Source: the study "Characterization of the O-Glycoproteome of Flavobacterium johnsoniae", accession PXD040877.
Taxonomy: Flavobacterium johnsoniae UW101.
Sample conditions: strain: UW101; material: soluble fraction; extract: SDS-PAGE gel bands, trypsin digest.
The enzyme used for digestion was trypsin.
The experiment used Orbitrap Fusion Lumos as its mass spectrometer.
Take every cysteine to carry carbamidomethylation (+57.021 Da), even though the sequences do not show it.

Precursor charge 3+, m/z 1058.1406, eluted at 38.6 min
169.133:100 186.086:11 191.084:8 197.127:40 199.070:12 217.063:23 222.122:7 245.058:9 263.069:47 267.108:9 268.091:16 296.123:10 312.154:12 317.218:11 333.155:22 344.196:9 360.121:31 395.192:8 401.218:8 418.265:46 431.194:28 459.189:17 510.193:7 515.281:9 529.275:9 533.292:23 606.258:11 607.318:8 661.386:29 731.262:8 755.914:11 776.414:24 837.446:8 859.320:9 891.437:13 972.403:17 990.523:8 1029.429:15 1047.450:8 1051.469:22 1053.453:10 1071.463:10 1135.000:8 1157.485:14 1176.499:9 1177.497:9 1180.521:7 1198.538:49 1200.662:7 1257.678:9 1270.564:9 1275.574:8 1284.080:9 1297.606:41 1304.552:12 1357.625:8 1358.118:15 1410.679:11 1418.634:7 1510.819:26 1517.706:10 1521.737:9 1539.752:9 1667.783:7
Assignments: y3+ +GLK at 317.22; y4+ +T at 418.27; y5+ +D at 533.29; y6+ +K at 661.39; y7+ +D at 776.41; y8+ +N[Deamidated] at 891.44; y9+ +C at 1051.47; y10+ +F at 1198.54; y11+ +V at 1297.61; y12+ +I at 1410.68; y14+ +EQ at 1667.78; y19++ at 1135.00; y22++ +GQL at 1284.08; y23++ +F at 1357.63; b2+ +M[Oxidation]D at 263.07; b3+ +P at 360.12; b4+ +V at 459.19; b5+ +F at 606.26; y5-H2O+ at 515.28; y10-H2O+ at 1180.52; y22-NH3++ at 1275.57; b2-CH4SO+ at 199.07; b2-H2O+ at 245.06; b3-CH4SO+ at 296.12; b4-CH4SO+ at 395.19; a4+ at 431.19; int. PV-CO at 169.13; int. GQ at 186.09; int. PV at 197.13; int. HE at 267.11; int. DPV at 312.15; int. FGQ at 333.16; int. PVF at 344.20; int. PVFG at 401.22; int. DHEQ at 510.19; int. PVFGQ at 529.28; y23++ isotope at 1358.12
Call: M[Oxidation]DPVFGQLSFDDHEQIVFCN[Deamidated]DKDTGLK (0.99)
Modified residues: oxidation on M1 and deamidation on N20; Elemental formula: C138H206N34O48S2; Monoisotopic mass: 3171.4165 Da; Precursor error: -5.2 ppm; Intensity explained: 71%; Bond coverage: 16 of 26; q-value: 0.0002; Protein match: Leucine dehydrogenase (Fjoh_2201, A5FHT8); Position in protein: 39-65; Species: Flavobacterium johnsoniae; Observed mass: 3171.400 Da; Order not shown by the fragments: M1-D2, G6-L8, S9-H13, E14-Q15, G25-K27